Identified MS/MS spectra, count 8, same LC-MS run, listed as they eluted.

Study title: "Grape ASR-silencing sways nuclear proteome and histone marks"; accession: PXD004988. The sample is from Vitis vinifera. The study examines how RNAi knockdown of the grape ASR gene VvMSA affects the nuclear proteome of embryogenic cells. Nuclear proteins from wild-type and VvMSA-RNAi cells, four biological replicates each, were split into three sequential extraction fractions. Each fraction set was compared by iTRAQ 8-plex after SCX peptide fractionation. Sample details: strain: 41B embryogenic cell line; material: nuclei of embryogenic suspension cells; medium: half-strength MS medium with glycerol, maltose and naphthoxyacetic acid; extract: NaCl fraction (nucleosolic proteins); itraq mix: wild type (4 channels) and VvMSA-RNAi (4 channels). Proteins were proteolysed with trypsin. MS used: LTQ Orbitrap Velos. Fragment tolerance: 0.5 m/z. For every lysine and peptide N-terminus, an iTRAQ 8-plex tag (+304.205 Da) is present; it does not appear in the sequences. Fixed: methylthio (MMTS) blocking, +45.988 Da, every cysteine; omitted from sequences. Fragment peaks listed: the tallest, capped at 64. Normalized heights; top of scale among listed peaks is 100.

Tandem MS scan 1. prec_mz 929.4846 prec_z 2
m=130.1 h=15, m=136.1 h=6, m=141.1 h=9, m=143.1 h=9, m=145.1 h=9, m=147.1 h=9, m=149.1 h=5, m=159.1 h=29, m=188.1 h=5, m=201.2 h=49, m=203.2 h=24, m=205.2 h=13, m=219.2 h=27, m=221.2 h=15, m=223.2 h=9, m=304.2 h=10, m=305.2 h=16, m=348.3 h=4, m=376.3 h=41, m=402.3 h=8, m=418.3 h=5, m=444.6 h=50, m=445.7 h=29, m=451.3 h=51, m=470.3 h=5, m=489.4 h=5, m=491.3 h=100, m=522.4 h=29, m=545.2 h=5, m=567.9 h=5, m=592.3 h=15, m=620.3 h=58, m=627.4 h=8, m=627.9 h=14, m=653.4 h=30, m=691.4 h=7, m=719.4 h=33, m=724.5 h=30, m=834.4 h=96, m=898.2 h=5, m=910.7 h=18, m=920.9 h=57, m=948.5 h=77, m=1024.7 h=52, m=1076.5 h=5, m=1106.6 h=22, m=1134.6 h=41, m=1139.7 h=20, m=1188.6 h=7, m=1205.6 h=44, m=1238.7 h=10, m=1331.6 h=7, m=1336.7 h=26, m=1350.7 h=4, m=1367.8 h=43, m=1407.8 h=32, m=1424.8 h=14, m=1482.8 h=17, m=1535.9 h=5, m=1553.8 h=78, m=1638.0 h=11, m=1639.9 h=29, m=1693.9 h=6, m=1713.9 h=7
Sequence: ADEVDNWAMAK, 99%
Peak annotations: 451.3 y1, 522.4 y2, 653.4 y3, 724.5 y4, 910.7 y5, 1024.7 y6, 1139.7 y7, 1238.7 y8, 1367.8 y9, 1482.8 y10, 376.3 b1, 491.3 b2, 620.3 b3, 719.4 b4, 834.4 b5, 948.5 b6, 1134.6 b7, 1205.6 b8, 1336.7 b9, 1407.8 b10, 1350.7 y9-NH3, 1188.6 b8-NH3, 348.3 a1, 592.3 a3, 691.4 a4, 1106.6 a7, 920.9 prec-H2O^2+, 159.1 W immonium

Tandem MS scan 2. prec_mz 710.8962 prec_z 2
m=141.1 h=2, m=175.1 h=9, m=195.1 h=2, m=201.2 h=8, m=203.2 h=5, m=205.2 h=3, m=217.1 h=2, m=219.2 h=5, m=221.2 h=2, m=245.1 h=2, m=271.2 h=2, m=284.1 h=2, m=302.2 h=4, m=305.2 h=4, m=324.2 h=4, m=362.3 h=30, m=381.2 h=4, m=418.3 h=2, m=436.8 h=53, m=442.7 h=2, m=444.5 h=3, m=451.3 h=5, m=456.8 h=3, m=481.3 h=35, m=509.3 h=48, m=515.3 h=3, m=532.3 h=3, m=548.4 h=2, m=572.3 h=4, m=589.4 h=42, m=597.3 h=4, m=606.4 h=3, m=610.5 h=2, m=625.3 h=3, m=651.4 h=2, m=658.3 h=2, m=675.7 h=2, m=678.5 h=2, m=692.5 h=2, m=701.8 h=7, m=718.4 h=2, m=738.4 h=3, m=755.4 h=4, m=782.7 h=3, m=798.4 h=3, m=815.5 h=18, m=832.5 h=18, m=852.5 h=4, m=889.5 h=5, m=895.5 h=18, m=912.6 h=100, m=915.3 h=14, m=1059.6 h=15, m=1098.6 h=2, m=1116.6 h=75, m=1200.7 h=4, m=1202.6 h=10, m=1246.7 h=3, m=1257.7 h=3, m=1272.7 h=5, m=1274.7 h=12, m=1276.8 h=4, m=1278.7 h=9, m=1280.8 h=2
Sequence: GFPPEGPFLR, 98%
Peak annotations: 175.1 y1, 532.3 y4, 589.4 y5, 718.4 y6, 815.5 y7, 912.6 y8, 456.8 y8^2+, 1059.6 y9, 362.3 b1, 509.3 b2, 606.4 b3, 832.5 b5, 889.5 b6, 1246.7 b9, 271.2 y2-NH3, 418.3 y3-NH3, 515.3 y4-NH3, 572.3 y5-NH3, 798.4 y7-NH3, 895.5 y8-NH3, 481.3 a2

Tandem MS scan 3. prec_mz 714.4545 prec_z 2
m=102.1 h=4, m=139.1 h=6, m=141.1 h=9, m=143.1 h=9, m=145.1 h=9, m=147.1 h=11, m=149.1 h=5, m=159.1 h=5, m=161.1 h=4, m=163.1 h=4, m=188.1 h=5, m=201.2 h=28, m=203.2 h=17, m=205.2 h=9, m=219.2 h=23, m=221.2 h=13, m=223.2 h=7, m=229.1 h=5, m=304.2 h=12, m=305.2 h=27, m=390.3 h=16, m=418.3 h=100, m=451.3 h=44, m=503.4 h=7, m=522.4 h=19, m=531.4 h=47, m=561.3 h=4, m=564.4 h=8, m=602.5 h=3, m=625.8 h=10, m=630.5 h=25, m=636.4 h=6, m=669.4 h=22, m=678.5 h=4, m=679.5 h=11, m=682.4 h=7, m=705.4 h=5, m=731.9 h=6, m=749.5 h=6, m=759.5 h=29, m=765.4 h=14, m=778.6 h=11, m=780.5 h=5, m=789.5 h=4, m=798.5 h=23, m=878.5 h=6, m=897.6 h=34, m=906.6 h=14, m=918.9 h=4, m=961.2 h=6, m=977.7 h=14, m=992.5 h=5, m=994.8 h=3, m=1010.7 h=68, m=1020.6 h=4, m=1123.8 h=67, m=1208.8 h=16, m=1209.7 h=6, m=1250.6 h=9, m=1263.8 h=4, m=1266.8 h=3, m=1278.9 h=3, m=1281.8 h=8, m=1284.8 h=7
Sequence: IIVEFAK, 98%
Peak annotations: 451.3 y1, 522.4 y2, 669.4 y3, 798.5 y4, 897.6 y5, 1010.7 y6, 418.3 b1, 531.4 b2, 630.5 b3, 759.5 b4, 906.6 b5, 977.7 b6, 780.5 y4-H2O, 390.3 a1, 503.4 a2, 602.5 a3, 878.5 a5

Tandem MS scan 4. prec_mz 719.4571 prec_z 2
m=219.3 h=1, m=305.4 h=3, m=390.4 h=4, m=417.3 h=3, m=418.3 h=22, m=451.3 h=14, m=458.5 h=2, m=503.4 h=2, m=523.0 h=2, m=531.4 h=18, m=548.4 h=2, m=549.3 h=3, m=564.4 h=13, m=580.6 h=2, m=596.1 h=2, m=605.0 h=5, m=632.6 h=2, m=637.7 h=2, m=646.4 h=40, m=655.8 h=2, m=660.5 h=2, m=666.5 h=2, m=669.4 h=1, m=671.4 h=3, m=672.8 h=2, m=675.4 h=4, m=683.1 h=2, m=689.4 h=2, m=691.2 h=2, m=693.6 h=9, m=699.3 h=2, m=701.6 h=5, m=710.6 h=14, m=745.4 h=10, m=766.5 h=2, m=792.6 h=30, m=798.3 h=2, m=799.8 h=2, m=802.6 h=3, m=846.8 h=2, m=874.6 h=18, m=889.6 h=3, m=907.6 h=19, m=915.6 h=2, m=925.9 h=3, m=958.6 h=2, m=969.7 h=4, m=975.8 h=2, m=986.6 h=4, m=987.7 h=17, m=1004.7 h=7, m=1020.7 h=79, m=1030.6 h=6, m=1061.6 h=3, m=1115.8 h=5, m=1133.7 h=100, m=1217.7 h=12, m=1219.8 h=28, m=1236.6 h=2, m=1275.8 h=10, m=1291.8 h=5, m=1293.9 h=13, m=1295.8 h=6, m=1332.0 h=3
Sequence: ILDVELK, 90%
Peak annotations: 451.3 y1, 564.4 y2, 693.6 y3, 792.6 y4, 907.6 y5, 1020.7 y6, 418.3 b1, 531.4 b2, 646.4 b3, 745.4 b4, 874.6 b5, 987.7 b6, 675.4 y3-H2O, 889.6 y5-H2O, 969.7 b6-H2O, 390.4 a1, 503.4 a2, 710.6 prec-H2O^2+

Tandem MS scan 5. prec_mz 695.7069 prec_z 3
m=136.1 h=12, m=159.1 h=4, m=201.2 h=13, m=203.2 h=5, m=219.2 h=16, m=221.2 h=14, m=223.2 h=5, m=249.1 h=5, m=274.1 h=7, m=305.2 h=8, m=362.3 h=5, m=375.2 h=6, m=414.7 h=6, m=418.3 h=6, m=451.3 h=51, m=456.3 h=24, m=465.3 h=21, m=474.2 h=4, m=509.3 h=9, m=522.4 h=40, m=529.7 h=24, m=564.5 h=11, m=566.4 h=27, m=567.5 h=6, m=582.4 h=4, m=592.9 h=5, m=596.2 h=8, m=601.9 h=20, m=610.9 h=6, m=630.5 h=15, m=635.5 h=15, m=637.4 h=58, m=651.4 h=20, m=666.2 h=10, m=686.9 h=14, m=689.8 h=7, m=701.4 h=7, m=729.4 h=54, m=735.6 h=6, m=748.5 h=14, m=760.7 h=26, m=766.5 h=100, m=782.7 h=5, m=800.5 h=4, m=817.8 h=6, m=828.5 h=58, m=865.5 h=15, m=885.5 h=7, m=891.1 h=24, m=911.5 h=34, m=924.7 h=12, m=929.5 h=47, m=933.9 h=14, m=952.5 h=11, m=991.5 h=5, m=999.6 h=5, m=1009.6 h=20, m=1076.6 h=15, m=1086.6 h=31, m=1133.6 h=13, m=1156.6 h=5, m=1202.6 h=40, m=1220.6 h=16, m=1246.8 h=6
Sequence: GFGYVTFGSVEDAK, 99%
Peak annotations: 451.3 y1, 522.4 y2, 637.4 y3, 766.5 y4, 865.5 y5, 952.5 y6, 1009.6 y7, 1156.6 y8, 760.7 y11^2+, 362.3 b1, 509.3 b2, 566.4 b3, 729.4 b4, 828.5 b5, 414.7 b5^2+, 929.5 b6, 465.3 b6^2+, 1076.6 b7, 1133.6 b8, 1220.6 b9, 610.9 b9^2+, 782.7 b12^2+, 748.5 y4-H2O, 991.5 y7-H2O, 911.5 b6-H2O, 529.7 b7-H2O^2+, 1202.6 b9-H2O, 601.9 b9-H2O^2+, 651.4 b10-H2O^2+, 701.4 a4, 800.5 a5, 689.8 prec-H2O^3+, 136.1 Y immonium

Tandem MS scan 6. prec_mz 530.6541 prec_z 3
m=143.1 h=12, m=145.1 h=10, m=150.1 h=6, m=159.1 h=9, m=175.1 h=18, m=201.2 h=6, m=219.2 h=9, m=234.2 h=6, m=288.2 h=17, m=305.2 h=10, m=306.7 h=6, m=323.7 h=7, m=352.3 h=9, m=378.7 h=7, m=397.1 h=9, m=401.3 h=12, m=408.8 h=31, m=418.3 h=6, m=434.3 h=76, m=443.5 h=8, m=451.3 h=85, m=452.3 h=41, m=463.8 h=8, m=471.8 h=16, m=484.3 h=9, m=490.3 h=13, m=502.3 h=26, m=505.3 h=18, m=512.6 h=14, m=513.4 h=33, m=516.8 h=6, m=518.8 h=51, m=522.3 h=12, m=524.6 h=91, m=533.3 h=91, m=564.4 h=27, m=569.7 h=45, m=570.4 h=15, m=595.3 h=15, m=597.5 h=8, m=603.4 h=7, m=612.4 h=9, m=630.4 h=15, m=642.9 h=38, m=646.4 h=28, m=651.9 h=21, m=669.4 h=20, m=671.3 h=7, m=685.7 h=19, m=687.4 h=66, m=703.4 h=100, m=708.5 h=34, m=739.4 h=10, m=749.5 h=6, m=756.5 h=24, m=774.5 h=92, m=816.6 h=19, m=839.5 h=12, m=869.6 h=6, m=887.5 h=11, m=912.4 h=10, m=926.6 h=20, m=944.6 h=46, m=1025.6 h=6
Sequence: EVLGLSGQTLLR, 99%
Peak annotations: 175.1 y1, 288.2 y2, 401.3 y3, 201.2 y3^2+, 502.3 y4, 630.4 y5, 687.4 y6, 774.5 y7, 887.5 y8, 944.6 y9, 434.3 b1, 533.3 b2, 646.4 b3, 323.7 b3^2+, 703.4 b4, 816.6 b5, 595.3 b9^2+, 651.9 b10^2+, 708.5 b11^2+, 484.3 y4-H2O, 612.4 y5-H2O, 669.4 y6-H2O, 756.5 y7-H2O, 378.7 y7-H2O^2+, 869.6 y8-H2O, 926.6 y9-H2O, 463.8 y9-H2O^2+, 443.5 b6-H2O^2+, 471.8 b7-H2O^2+, 642.9 b10-H2O^2+, 505.3 a2, 524.6 prec-H2O^3+

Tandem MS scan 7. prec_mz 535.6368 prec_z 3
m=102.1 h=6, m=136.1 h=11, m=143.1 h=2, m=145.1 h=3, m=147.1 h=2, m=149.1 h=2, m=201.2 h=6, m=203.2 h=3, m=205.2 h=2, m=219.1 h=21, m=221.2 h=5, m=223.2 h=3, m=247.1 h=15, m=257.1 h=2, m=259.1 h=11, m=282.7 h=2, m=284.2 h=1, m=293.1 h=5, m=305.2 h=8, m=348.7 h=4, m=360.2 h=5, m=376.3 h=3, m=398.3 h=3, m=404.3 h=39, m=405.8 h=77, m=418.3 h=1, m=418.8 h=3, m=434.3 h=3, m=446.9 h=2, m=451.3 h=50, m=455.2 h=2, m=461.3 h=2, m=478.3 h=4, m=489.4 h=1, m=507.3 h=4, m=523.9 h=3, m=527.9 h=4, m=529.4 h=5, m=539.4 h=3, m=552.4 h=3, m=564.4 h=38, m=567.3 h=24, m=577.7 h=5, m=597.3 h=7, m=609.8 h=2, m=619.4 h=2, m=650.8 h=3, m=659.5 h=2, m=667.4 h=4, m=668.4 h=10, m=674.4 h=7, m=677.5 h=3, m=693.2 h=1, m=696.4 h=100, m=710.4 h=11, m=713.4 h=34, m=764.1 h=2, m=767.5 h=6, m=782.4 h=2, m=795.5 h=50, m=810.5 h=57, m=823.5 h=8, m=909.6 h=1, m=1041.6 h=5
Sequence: VYEVPCLK, 98%
Peak annotations: 451.3 y1, 564.4 y2, 713.4 y3, 810.5 y4, 405.8 y4^2+, 909.6 y5, 455.2 y5^2+, 404.3 b1, 567.3 b2, 696.4 b3, 795.5 b4, 398.3 b4^2+, 1041.6 b6, 434.3 y1-NH3, 376.3 a1, 539.4 a2, 668.4 a3, 136.1 Y immonium

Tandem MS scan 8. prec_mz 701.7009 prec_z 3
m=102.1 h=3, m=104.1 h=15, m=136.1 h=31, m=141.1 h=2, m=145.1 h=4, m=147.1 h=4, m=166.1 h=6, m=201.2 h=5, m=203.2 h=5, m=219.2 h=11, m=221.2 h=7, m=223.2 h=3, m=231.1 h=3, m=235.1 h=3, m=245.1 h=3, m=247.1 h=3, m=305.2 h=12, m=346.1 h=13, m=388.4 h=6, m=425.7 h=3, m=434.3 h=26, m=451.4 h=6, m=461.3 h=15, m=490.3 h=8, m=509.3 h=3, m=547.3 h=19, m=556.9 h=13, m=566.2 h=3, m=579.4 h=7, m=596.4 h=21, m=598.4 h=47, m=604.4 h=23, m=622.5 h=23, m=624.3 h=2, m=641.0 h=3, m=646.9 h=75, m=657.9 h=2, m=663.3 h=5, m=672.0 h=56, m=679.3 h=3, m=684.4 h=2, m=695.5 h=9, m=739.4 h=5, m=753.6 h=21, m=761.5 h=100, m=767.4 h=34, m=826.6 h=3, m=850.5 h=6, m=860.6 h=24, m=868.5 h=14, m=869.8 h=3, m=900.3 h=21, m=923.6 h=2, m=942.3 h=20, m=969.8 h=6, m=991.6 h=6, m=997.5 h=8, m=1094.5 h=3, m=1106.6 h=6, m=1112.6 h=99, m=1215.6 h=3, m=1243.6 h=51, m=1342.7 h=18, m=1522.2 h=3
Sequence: ELGYTEDMVYKF, 99%
Peak annotations: 166.1 y1, 598.4 y2, 761.5 y3, 860.6 y4, 991.6 y5, 1106.6 y6, 434.3 b1, 547.3 b2, 604.4 b3, 767.4 b4, 868.5 b5, 997.5 b6, 1112.6 b7, 556.9 b7^2+, 1243.6 b8, 622.5 b8^2+, 1342.7 b9, 672.0 b9^2+, 753.6 b10^2+, 969.8 b11^2+, 826.6 y11-H2O^2+, 850.5 b5-H2O, 490.3 b6-H2O^2+, 1094.5 b7-H2O, 739.4 a4, 104.1 M immonium, 136.1 Y immonium